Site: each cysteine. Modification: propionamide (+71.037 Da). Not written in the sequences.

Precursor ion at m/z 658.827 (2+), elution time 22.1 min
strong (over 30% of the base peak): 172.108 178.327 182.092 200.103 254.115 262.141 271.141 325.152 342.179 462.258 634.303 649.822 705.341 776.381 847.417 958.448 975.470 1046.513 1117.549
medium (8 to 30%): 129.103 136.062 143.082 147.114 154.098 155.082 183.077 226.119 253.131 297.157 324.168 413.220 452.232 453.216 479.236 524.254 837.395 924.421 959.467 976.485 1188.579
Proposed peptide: QAAAQAAAGDSLDK [0.99]
Modified residues: none
Formula: C53H89N17O22
Share of listed intensity explained: 87%
Bond coverage: 11 of 13
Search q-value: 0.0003
Measured neutral mass: 1315.639 Da
Order not fixed by the main ion series: G9-D10, S11-L12
Peaks accounted for: y(1)-H2O (129.103), internal-AA (143.082), y(1) (147.114), a(2) (172.108), b(2)-H2O (182.092), b(2)-NH3 (183.077), b(2) (200.103), b(3)-H2O (253.131), b(3)-NH3 (254.115), y(2) (262.141), b(3) (271.141), b(4)-H2O (324.168), b(4)-NH3 (325.152), b(4) (342.179), b(5)-H2O (452.232), b(5)-NH3 (453.216), y(4) (462.258), y(10)-H2O 2+ (479.236), b(6)-NH3 (524.254), y(6) (634.303), precursor-H2O 2+ (649.822), y(7) (705.341), y(8) (776.381), b(10)-H2O (837.395), y(9) (847.417), b(11)-H2O (924.421), y(10)-NH3 (958.448), y(10) (975.470), y(11) (1046.513), y(12) (1117.549), y(13) (1188.579)

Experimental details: Sample conditions: organism: Arabidopsis thaliana; material: recombinant DMC1 protein purified from Escherichia coli; treatment: in vitro ubiquitination assay. Proteins were proteolysed with trypsin. Data were collected on Orbitrap Fusion Lumos.